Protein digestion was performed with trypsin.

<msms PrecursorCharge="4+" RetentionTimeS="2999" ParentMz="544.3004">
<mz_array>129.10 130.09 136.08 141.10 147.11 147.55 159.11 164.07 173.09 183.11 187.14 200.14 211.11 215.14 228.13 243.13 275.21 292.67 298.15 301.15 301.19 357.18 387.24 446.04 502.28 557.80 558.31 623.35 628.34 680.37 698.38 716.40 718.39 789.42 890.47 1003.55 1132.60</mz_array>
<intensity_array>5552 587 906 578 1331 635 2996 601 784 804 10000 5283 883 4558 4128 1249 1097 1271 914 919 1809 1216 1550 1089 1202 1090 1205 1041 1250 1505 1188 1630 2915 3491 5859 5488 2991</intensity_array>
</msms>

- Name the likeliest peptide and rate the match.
  TIKNTASVNLELTAEQWKK - 99%

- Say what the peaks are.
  [(187.14, "a2"), (890.47, "y7"), (129.10, "y1-18"), (1003.55, "y8"), (200.14, "NL-28 internal"), (215.14, "b2"), (228.13, "NL internal"), (789.42, "y6"), (1132.60, "y9"), (718.39, "y5"), (716.40, "b7"), (680.37, "y11^2+"), (147.11, "y1"), (243.13, "LE internal"), (357.18, "NLE internal"), (502.28, "y8^2+"), (698.38, "b7-18"), (275.21, "y2"), (557.80, "y9-18^2+"), (623.35, "y10^2+"), (301.15, "SVN internal"), (173.09, "TA internal"), (130.09, "y1-17")]

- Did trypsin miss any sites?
  Missed cleavage count: 2; located after K3 and K18.

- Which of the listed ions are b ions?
  b2 and b7.